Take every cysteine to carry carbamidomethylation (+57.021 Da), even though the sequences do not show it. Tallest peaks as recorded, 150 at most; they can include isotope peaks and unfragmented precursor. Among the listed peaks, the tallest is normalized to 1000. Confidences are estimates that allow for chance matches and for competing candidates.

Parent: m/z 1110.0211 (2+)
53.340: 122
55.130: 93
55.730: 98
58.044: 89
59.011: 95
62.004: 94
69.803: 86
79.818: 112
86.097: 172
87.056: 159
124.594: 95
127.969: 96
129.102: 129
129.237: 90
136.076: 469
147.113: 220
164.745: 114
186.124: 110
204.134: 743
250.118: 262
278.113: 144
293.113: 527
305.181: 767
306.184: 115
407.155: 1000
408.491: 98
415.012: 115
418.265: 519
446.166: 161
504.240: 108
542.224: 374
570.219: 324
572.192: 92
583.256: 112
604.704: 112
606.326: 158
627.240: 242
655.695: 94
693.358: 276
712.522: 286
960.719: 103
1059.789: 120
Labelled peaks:
- 86.10: imm(L/I)
- 87.06: imm(N)
- 129.10: y1-H2O
- 136.08: imm(Y)
- 147.11: y1
- 186.12: y2-H2O
- 204.13: y2
- 250.12: int. NY-CO
- 278.11: int. NY
- 293.11: b2
- 305.18: y3
- 306.18: y3+i
- 407.16: b3
- 418.27: y4
- 542.22: a4
- 570.22: b4
- 606.33: y6
- 627.24: b5
- 693.36: y7
Sequence: YENYGSTIWSPLDSGMLTGK 0.99
Molecular formula: C99H147N23O33S | Theoretical neutral mass: 2218.0252 Da | Intensity explained: 72% | Backbone bonds with an ion: 10 of 19 | Species: Cryptococcus neoformans | Precursor neutral mass: 2218.028 Da

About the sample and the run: The sample derives from Cryptococcus neoformans VNI. Recorded for this sample: strain: clinical isolate 2807 (VNI); material: cytoplasmic protein extract of yeast cells; medium: minimal medium. The protease used was trypsin. What were the spectra measured on? Q Exactive HF.